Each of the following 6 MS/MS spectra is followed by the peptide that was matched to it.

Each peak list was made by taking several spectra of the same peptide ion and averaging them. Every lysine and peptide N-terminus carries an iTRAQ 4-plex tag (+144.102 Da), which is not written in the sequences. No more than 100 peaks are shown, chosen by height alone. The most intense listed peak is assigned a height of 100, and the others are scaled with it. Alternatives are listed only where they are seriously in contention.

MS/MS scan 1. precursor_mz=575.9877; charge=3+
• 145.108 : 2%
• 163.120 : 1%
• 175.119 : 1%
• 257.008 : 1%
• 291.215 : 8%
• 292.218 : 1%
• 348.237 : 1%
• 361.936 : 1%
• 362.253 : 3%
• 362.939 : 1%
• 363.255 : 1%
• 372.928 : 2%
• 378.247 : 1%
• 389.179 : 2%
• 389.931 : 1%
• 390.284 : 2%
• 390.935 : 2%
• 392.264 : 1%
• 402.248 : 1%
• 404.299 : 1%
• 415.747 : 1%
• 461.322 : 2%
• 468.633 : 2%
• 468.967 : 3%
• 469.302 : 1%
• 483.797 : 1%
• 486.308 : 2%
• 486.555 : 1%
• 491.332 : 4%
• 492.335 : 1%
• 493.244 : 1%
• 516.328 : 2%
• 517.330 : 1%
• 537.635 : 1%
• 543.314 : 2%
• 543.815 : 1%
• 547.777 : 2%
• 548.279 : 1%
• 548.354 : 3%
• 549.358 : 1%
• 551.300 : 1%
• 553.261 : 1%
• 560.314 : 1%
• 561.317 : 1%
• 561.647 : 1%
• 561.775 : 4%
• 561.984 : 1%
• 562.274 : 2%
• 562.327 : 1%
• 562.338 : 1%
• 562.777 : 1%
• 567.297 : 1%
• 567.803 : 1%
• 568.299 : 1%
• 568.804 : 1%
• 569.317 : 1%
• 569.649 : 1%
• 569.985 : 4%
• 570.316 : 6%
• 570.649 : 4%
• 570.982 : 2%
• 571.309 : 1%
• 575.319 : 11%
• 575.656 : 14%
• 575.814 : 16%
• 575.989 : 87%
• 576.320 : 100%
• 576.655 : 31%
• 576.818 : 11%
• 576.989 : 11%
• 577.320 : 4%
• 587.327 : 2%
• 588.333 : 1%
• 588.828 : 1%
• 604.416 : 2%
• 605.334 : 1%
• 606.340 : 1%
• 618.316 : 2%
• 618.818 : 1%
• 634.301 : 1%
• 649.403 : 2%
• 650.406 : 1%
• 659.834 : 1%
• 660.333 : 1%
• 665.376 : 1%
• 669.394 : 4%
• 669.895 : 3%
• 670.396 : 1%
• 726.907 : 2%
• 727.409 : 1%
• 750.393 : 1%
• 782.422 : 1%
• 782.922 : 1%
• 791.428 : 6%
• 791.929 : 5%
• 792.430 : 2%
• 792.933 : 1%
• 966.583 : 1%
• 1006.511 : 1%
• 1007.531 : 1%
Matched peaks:
291.215	y(1)
390.284	y(2)
491.332	y(3)
604.416	y(4)
966.583	y(8)
483.797	y(8)++
669.394	y(11)++
726.907	y(12)++
389.179	b(2)
493.244	b(8)++
561.775	b(9)++
618.316	b(10)++
553.261	b(9)-NH3++
659.834	b(11)-H2O++
569.985	parent-H2O+++
570.316	parent-NH3+++
575.989	parent+++
145.108	whole tag
292.218	y(1) M+1
492.335	y(3) M+1
562.274	b(9)++ M+1
562.777	b(9)++ M+2
570.649	parent-NH3+++ M+1
570.982	parent-NH3+++ M+2
571.309	parent-NH3+++ M+3
576.320	parent+++ M+1
576.655	parent+++ M+2
576.989	parent+++ M+3
618.818	b(10)++ M+1
660.333	b(11)-H2O++ M+1
669.895	y(11)++ M+1
670.396	y(11)++ M+2
727.409	y(12)++ M+1
Potential peptides: {"EDSQRPGAHLTVK": 0.99}

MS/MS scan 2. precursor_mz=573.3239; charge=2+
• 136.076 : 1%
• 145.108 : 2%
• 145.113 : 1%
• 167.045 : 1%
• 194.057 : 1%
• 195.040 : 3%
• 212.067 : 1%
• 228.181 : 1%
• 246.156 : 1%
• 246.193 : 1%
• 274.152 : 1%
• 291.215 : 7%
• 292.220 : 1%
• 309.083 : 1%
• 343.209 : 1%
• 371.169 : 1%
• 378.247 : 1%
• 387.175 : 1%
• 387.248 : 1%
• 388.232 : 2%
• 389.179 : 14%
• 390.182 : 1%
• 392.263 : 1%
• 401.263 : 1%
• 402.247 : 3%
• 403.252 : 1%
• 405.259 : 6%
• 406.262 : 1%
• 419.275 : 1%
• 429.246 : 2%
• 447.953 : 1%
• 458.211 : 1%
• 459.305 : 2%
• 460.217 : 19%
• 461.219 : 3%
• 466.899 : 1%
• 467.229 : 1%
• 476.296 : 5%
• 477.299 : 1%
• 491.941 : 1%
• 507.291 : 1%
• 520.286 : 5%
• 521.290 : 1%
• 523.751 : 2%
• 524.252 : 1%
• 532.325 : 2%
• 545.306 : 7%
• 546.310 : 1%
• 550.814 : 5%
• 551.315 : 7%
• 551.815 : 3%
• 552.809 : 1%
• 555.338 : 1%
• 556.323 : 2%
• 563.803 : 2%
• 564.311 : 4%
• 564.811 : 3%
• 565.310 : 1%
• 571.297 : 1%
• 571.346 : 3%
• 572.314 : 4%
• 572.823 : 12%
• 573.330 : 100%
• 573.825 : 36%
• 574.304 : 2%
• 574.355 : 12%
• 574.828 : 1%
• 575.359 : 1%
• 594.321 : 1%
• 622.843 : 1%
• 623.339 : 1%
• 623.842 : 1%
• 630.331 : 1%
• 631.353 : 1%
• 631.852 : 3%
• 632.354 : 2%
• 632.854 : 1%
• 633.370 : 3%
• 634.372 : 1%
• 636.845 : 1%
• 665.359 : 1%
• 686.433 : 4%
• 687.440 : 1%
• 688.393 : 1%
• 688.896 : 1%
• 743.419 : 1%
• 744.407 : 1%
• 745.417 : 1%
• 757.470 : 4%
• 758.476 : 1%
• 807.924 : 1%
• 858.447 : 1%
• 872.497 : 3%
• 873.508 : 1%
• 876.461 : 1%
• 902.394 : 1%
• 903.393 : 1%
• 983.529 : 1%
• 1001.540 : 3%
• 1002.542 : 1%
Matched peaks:
291.215	y(1)
419.275	y(2)
476.296	y(3)
686.433	y(5)
757.470	y(6)
872.497	y(7)
274.152	b(1)
389.179	b(2)
460.217	b(3)
401.263	y(2)-H2O
402.247	y(2)-NH3
555.338	y(4)-H2O
556.323	y(4)-NH3
371.169	b(2)-H2O
246.156	a(1)
573.330	parent++
145.108	whole tag
292.220	y(1) M+1
390.182	b(2) M+1
403.252	y(2)-NH3 M+1
461.219	b(3) M+1
477.299	y(3) M+1
573.825	parent++ M+1
687.440	y(5) M+1
758.476	y(6) M+1
873.508	y(7) M+1
Potential peptides: {"EDALPGQK": 0.99}

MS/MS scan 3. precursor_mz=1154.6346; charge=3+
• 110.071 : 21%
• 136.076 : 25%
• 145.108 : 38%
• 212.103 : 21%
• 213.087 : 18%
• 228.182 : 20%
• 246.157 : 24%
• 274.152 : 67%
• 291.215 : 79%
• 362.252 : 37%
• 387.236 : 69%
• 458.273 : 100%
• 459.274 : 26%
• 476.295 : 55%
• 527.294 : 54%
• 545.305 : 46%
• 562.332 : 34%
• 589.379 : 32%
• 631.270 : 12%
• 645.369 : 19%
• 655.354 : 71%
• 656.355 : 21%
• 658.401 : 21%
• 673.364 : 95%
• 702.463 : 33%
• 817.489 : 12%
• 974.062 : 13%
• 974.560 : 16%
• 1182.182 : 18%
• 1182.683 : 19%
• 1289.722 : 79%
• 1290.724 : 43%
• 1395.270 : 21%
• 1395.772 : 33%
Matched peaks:
291.215	y(1)
362.252	y(2)
476.295	y(3)
589.379	y(4)
702.463	y(5)
817.489	y(6)
1289.722	y(10)
645.369	y(10)++
974.062	y(16)++
1182.182	y(20)++
1395.270	y(24)++
274.152	b(1)
387.236	b(2)
458.273	b(3)
545.305	b(4)
673.364	b(5)
527.294	b(4)-H2O
655.354	b(5)-H2O
246.157	a(1)
213.087	internal-PD
631.270	internal-PDVDGF
145.108	whole tag
459.274	b(3) M+1
656.355	b(5)-H2O M+1
974.560	y(16)++ M+1
1182.683	y(20)++ M+1
1290.724	y(10) M+1
1395.772	y(24)++ M+1
Potential peptides: {"ELASQPDVDGFLVGGASLKPEFVDIINAK": 0.99}

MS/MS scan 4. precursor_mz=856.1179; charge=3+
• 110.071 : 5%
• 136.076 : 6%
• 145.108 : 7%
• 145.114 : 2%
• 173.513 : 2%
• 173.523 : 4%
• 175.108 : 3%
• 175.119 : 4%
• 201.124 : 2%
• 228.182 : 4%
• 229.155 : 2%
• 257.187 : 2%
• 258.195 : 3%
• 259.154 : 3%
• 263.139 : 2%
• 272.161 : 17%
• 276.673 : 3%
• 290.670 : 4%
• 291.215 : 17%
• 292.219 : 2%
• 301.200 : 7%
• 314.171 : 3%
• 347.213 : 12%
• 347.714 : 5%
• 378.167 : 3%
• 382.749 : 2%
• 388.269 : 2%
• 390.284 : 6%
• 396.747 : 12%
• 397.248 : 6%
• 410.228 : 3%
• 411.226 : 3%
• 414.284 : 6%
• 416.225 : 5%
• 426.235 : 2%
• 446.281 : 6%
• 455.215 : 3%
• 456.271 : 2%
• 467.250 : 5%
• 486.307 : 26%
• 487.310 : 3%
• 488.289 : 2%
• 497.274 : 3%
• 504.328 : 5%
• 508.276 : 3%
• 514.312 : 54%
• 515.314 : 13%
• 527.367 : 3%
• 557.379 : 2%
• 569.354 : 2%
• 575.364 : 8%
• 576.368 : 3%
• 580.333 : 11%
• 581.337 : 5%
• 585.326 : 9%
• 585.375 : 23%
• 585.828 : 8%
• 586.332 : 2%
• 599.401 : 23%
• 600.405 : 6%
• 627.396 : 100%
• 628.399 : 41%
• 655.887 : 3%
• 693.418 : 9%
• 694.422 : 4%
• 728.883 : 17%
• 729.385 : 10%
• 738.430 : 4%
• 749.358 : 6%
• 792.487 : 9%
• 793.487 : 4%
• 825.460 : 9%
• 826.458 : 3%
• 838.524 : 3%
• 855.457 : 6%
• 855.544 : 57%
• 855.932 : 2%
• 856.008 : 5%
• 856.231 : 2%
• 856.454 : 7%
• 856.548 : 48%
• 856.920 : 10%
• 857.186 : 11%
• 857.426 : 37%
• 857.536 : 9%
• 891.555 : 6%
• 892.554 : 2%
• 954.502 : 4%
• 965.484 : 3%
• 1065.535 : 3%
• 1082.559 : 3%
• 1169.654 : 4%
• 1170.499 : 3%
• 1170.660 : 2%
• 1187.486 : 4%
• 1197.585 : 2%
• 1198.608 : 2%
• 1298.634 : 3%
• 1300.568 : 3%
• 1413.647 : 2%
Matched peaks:
291.215	y(1)
390.284	y(2)
504.328	y(3)
575.364	y(4)
738.430	y(5)
825.460	y(6)
954.502	y(7)
1082.559	y(8)
1197.585	y(9)
1298.634	y(10)
410.228	b(3)
467.250	b(4)
580.333	b(5)
290.670	b(5)++
693.418	b(6)
347.213	b(6)++
792.487	b(7)
396.747	b(7)++
891.555	b(8)
446.281	b(8)++
1169.654	b(10)
585.326	b(10)++
1065.535	y(8)-NH3
378.167	internal-VYD
110.071	H immonium
136.076	Y immonium
145.108	whole tag
292.219	y(1) M+1
347.714	b(6)++ M+1
397.248	b(7)++ M+1
576.368	y(4) M+1
581.337	b(5) M+1
585.828	b(10)++ M+1
586.332	b(10)++ M+2
694.422	b(6) M+1
793.487	b(7) M+1
826.458	y(6) M+1
892.554	b(8) M+1
1170.660	b(10) M+1
Potential peptides: {"GAHGIIVVYDVTDQESYANVK": 0.99}

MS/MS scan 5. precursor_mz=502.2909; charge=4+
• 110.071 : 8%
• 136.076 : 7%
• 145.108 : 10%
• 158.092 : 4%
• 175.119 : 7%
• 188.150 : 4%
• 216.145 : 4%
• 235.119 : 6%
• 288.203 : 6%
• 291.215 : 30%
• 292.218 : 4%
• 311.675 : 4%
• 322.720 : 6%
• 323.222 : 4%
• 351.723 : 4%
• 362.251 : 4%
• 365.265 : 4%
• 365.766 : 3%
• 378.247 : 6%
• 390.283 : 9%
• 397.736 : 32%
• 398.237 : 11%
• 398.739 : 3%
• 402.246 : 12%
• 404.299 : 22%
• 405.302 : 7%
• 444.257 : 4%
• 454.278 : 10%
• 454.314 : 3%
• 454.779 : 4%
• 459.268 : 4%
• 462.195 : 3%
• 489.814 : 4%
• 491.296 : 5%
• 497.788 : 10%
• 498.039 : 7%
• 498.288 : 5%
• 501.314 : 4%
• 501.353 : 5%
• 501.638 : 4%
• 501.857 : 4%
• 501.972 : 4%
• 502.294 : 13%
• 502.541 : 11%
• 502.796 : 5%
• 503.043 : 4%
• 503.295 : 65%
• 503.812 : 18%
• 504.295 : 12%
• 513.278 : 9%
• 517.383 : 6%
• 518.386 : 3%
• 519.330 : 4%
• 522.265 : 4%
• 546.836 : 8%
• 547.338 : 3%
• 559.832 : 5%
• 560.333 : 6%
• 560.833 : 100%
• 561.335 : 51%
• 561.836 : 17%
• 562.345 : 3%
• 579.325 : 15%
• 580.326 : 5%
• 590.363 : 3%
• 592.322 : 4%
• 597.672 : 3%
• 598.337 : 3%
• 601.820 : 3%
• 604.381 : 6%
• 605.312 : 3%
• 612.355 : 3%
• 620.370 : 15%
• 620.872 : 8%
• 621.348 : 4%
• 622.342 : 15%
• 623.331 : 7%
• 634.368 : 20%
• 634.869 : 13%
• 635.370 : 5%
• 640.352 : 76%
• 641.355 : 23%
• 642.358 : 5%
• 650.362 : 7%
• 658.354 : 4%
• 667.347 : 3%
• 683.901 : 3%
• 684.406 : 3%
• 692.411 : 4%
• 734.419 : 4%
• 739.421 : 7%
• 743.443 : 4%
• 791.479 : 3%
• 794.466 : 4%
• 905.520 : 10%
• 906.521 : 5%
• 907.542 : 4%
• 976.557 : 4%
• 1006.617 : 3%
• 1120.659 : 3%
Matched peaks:
175.119	y(1)
288.203	y(2)
402.246	y(3)
640.352	y(5)
739.421	y(6)
597.672	y(15)+++
216.145	b(1)
794.466	b(6)
397.736	b(6)++
907.542	b(7)
454.278	b(7)++
1006.617	b(8)
1120.659	b(9)
560.833	b(9)++
634.368	b(10)++
683.901	b(11)++
158.092	y(1)-NH3
622.342	y(5)-H2O
623.331	y(5)-NH3
311.675	y(5)-H2O++
598.337	y(10)-NH3++
188.150	a(1)
497.788	parent-H2O++++
498.039	parent-NH3++++
502.294	parent++++
579.325	internal-PIRPD
692.411	internal-PIRPDI
110.071	H immonium
145.108	whole tag
398.237	b(6)++ M+1
398.739	b(6)++ M+2
454.779	b(7)++ M+1
498.288	parent-NH3++++ M+1
502.541	parent++++ M+1
502.796	parent++++ M+2
503.043	parent++++ M+3
561.335	b(9)++ M+1
561.836	b(9)++ M+2
562.345	b(9)++ M+3
580.326	internal-PIRPD M+1
634.869	b(10)++ M+1
635.370	b(10)++ M+2
641.355	y(5) M+1
642.358	y(5) M+2
684.406	b(11)++ M+1
Potential peptides: {"APIRPDIVNFVHTNLR": 0.99}

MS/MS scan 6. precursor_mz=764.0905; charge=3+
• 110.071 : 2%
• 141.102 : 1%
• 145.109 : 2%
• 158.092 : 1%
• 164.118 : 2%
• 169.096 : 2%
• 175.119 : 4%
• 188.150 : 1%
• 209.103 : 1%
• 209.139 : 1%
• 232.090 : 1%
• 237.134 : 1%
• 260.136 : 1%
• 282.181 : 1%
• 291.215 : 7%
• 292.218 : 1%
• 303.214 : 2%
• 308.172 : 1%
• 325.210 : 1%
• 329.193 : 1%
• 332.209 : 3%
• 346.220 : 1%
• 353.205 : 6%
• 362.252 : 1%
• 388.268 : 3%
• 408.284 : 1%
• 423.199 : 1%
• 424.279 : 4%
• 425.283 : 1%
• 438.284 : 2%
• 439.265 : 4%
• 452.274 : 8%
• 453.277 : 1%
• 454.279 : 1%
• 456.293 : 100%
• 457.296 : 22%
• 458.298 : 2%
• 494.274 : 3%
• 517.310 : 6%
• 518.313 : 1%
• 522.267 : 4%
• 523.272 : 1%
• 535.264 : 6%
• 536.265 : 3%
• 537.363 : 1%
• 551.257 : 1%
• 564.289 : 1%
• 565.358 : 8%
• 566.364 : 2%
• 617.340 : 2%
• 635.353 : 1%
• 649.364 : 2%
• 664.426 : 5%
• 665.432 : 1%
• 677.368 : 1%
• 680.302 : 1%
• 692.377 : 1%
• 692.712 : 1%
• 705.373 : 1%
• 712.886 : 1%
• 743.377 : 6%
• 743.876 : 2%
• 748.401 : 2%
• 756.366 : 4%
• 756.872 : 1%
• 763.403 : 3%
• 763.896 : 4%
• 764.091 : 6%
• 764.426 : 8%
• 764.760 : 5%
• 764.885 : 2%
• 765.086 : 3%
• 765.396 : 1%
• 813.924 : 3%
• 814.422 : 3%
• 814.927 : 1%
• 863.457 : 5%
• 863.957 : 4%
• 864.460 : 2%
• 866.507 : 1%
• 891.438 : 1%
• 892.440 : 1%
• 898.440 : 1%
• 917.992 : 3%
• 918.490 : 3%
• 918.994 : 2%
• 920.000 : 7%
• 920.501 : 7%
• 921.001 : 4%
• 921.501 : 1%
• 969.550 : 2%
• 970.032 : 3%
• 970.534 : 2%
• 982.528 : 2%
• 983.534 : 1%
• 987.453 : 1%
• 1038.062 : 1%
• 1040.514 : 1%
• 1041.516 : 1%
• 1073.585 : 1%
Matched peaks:
175.119	y(1)
456.293	y(4)
982.528	y(9)
677.368	y(12)++
712.886	y(13)++
748.401	y(14)++
813.924	y(15)++
863.457	y(16)++
920.000	y(17)++
1038.062	y(19)++
692.377	y(19)+++
353.205	b(2)
452.274	b(3)
565.358	b(4)
664.426	b(5)
866.507	b(7)
917.992	b(16)++
158.092	y(1)-NH3
438.284	y(4)-H2O
439.265	y(4)-NH3
188.150	a(1)
325.210	a(2)
424.279	a(3)
537.363	a(4)
764.091	parent+++
141.102	internal-PA-CO
169.096	internal-PA
209.139	internal-HV-CO
237.134	internal-HV
282.181	internal-PAL
110.071	H immonium
145.109	whole tag
425.283	a(3) M+1
453.277	b(3) M+1
457.296	y(4) M+1
458.298	y(4) M+2
566.364	b(4) M+1
665.432	b(5) M+1
692.712	y(19)+++ M+1
764.426	parent+++ M+1
764.760	parent+++ M+2
765.086	parent+++ M+3
814.422	y(15)++ M+1
814.927	y(15)++ M+2
863.957	y(16)++ M+1
864.460	y(16)++ M+2
918.490	b(16)++ M+1
918.994	b(16)++ M+2
920.501	y(17)++ M+1
921.001	y(17)++ M+2
921.501	y(17)++ M+3
983.534	y(9) M+1
Potential peptides: {"AHVIVMAATNRPNSIDPALR": 0.90}

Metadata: The sample was taken from Plasmodium falciparum. Frag. method: HCD.